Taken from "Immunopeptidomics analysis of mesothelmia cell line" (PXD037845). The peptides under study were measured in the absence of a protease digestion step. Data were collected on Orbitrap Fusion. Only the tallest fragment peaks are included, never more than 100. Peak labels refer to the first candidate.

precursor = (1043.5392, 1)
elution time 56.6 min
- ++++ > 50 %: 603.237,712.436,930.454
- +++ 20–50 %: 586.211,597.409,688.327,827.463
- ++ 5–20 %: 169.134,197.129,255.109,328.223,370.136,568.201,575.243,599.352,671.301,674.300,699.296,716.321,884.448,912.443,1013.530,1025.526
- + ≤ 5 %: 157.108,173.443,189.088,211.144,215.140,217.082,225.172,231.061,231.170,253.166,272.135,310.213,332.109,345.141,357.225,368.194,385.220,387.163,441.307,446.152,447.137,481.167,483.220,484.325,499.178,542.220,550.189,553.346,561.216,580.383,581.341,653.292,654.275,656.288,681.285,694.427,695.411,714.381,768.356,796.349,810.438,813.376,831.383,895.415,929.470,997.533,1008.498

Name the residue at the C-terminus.
Leucine or isoleucine, written L/I.

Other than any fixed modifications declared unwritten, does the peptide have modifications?
No, none.

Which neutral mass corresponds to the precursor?
The m/z less the proton mass (1.00728), all multiplied by 1, is 1042.532 Da.

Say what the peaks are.
y2 +VI 231.170
y3 +P 328.223
y4 +L 441.307
y5 +R 597.409
y6 +D 712.436
y7 +D 827.463
b2 +SE 217.082
b3 +D 332.109
b4 +D 447.137
b5 +R 603.237
b6 +L 716.321
b7 +P 813.376
b8 +V 912.443
y3-H2O 310.213
y5-NH3 580.383
y6-H2O 694.427
y6-NH3 695.411
y7-NH3 810.438
b5-NH3 586.211
b6-NH3 699.296
b7-NH3 796.349
b8-NH3 895.415
a2 189.088
a5 575.243
a6 688.327
a8 884.448
parent-H2O 1025.526
internal PV-CO 169.134
internal PV 197.129
internal LP 211.144
internal DD 231.061
internal DR 272.135
internal DRL 385.220
internal DDR 387.163

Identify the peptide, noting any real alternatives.
1. SEDDRLPVI (0.99)

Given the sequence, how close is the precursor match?
With a calculated m/z of 1043.5368, the error comes to +2.3 ppm.

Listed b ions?
b2, b3, b4, b5, b6, b7 and b8.

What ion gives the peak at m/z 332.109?
m/z 332.109 is b3: the first 3 residues (SED), charge 1+.